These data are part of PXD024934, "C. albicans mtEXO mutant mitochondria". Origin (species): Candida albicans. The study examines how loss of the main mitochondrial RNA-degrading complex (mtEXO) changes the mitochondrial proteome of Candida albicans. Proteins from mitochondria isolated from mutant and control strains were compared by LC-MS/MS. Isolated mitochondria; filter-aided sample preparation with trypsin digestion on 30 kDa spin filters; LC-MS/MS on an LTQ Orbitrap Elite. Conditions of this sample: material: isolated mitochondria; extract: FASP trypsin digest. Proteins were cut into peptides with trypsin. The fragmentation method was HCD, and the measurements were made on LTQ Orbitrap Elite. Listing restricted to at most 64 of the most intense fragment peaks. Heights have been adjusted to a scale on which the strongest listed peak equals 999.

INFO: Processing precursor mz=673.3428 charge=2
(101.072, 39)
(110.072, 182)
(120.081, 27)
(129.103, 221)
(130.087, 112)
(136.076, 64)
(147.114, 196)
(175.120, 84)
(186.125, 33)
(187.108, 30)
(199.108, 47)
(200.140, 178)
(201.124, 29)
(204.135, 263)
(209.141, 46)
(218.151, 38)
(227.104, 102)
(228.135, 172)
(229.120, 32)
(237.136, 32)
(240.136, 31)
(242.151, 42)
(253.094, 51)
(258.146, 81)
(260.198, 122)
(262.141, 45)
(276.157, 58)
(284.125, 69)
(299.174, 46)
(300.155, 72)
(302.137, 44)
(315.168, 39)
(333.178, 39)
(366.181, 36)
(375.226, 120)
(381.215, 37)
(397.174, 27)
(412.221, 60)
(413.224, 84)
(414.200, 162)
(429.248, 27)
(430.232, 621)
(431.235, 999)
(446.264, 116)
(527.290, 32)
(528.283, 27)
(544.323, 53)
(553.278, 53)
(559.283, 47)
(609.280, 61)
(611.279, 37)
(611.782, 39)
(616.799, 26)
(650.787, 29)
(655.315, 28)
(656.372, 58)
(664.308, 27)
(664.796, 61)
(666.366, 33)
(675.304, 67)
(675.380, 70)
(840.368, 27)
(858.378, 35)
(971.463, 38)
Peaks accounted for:
147.114  y1+ +K
276.157  y2+ +E
375.226  y3+ +V
559.283  y9++
616.799  y10++ +D
229.120  b2+ +LD
366.181  b3+ +H
858.378  b7+
971.463  b8+ +I
129.103  y1-H2O+
130.087  y1-NH3+
258.146  y2-H2O+
840.368  b7-H2O+
201.124  a2+
101.072  Imm-Q
110.072  Imm-H
136.076  Imm-Y
Candidate: LDHNQSYIVEK [99%]
Molecular formula: C59H92N16O20
Precursor mass error: +2.7 ppm
Explained intensity: 23%
Protein match: DUF676 domain-containing protein (CAALFM_C204830WA, A0A1D8PH95)
Residues: 374-384
Protein's organism: Candida albicans
Precursor neutral mass: 1344.671 Da
Stretches of unproven order: N4-Y7